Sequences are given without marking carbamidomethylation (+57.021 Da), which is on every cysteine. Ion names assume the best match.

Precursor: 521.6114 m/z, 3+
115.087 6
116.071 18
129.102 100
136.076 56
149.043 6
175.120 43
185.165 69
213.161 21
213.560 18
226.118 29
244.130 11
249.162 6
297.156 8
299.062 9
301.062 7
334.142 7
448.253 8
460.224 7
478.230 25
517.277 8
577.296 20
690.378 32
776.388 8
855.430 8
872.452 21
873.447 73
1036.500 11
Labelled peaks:
  175.120 y_1 +R
  517.277 y_4 +NVQ[Deamidated]
  776.388 y_7 +SAT
  873.447 y_8 +P
  1036.500 y_9 +Y
  213.161 b_2 +VL
  690.378 b_6
  855.430 y_8-H2O
  185.165 a_2
  244.130 int DK
  478.230 int ADKY
  136.076 Imm-Y
What it could be:
#1 VLADKYPSATNVQ[Deamidated]R, probability 60%
#2 VLADKYPSATN[Deamidated]VQR, probability 30%
The site of the modification is ambiguous.
Observed mass: 1561.812 Da

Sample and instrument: The proteins had been digested by trypsin. Analysis was carried out on Q Exactive HF.